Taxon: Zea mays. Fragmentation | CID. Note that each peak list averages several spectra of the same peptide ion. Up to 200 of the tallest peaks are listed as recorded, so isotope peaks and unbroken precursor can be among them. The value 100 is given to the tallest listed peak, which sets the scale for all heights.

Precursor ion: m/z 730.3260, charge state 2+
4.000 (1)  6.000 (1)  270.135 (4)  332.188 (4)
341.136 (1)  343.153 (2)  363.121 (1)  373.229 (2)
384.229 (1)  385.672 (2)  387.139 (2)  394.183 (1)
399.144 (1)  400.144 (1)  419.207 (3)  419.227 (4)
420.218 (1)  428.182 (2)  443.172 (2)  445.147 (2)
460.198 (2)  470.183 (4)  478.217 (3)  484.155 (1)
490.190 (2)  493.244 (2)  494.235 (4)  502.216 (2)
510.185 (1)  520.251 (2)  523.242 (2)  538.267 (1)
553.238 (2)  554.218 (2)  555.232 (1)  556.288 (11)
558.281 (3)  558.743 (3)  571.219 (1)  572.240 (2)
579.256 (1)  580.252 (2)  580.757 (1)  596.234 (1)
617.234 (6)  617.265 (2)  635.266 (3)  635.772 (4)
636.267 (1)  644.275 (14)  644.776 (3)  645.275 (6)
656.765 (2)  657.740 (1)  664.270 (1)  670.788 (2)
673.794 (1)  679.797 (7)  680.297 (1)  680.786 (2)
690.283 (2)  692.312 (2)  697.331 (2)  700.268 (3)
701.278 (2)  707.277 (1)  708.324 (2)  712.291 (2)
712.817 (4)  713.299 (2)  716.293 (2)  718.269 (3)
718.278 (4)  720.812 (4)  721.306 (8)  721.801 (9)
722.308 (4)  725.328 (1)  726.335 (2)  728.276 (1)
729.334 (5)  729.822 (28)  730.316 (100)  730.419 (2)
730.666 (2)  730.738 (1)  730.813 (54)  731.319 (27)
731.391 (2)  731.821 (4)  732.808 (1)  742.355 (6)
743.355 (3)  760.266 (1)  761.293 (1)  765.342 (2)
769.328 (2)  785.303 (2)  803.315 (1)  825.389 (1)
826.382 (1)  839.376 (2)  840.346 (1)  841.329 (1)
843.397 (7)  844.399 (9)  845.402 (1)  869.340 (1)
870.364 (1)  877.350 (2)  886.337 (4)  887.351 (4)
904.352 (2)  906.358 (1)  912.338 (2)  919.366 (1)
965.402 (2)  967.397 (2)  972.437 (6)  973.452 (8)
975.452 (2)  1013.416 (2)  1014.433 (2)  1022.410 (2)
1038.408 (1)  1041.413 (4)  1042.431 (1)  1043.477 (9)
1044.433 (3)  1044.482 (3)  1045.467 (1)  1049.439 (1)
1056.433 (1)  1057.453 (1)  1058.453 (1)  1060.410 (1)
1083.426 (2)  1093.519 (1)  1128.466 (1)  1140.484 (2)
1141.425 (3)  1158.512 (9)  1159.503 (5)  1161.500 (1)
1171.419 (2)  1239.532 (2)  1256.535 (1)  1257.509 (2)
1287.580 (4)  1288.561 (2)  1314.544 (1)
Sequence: TAEDAETWHSQGK
Assignment confidence: 99%
Alternative assignments: none in contention
Modified residues: none
Formula: C61H90N18O24
Matched intensity: 48%
Bonds covered: 11 of 12
Order taken from the database: G12-K13
Fragment matches: 730.316 (precursor²⁺); 644.275 (y11²⁺); 556.288 (y5); 721.801 (precursor-NH3²⁺); 1043.477 (y9); 1158.512 (y10); 721.306 (precursor-H2O²⁺); 679.797 (y12²⁺); 843.397 (y7); 742.355 (y6); 972.437 (y8); 617.234 (b6); 1159.503 (y10 M+1); 718.278 (b7); 722.308 (precursor-NH3²⁺ M+1); 886.337 (b8-H2O); 1287.580 (y11); 419.227 (y4); 635.772 (y11-NH3²⁺); 1041.413 (b9); 470.183 (b5-H2O); 887.351 (b8-H2O M+1); 332.188 (y3); 1044.482 (y9 M+1); 743.355 (y6 M+1); 635.266 (y11-H2O²⁺); 700.268 (b7-H2O); 644.776 (y11²⁺ M+1); 478.217 (y8-NH3²⁺); 904.352 (b8); 1140.484 (y10-H2O); 445.147 (int EDAE); 1014.433 (a9 M+1); 670.788 (y12-H2O²⁺); 701.278 (b7-H2O M+1); 1013.416 (a9); 690.283 (a7); 1128.466 (b10); 636.267 (y11-NH3²⁺ M+1); 680.297 (y12²⁺ M+1); 399.144 (b4-H2O); 826.382 (y7-NH3); 1042.431 (b9 M+1); 1256.535 (b11); 538.267 (y5-H2O); 725.328 (y6-NH3); 825.389 (y7-H2O)